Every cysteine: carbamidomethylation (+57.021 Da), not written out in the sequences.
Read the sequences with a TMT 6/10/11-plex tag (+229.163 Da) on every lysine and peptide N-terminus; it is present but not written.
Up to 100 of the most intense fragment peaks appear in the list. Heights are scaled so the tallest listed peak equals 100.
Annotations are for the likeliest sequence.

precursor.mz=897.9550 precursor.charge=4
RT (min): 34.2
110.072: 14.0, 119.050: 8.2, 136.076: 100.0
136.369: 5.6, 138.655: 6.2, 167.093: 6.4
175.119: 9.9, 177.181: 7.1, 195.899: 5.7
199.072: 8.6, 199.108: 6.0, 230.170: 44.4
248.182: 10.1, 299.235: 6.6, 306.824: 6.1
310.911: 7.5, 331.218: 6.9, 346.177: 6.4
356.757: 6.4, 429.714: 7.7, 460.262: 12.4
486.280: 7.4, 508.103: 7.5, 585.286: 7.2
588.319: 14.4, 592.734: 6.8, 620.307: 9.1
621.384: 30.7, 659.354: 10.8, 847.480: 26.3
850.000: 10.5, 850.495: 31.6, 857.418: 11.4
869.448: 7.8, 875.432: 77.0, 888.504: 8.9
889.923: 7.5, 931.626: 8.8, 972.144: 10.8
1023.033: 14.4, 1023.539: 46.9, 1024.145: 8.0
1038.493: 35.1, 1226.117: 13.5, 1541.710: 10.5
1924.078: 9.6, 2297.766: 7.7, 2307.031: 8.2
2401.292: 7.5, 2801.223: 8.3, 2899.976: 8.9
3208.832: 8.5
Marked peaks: 175.12 y1 +R; 621.38 y5; 847.48 y7 +PE; 1023.03 y17^2; 331.22 b1 +T; 460.26 b2 +E; 588.32 b3 +Q; 659.35 b4 +A; 875.43 b6 +SE; 1038.49 b7 +Y; 1541.71 b12; 857.42 b6-H2O; 110.07 H immonium; 136.08 Y immonium; 230.17 cleaved tag; 1023.54 y17^2 isotope
Proposed sequence: TEQASEYVTSSEPIVHREEEHAPEPIVHR picked at isotope +3
Posterior probability: 90%
Chemical formula: C152[13C]4H242N43[15N]O53 | Calculated monoisotopic mass: 3584.7698 Da | Share of listed intensity explained: 60% | Cleavages seen: 10 of 28 | Order not fixed by the main ion series: S5-E6, V8-E12, P13-A22, P23-E24, P25-H28

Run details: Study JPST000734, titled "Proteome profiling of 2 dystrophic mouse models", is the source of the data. The sample material stems from Mus musculus. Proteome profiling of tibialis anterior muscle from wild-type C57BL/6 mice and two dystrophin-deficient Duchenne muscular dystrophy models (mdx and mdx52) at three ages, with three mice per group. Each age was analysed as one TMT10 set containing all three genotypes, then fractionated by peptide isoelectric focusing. The protein sample was treated with trypsin for digestion. MS instrument: Q Exactive | fragmentation: HCD.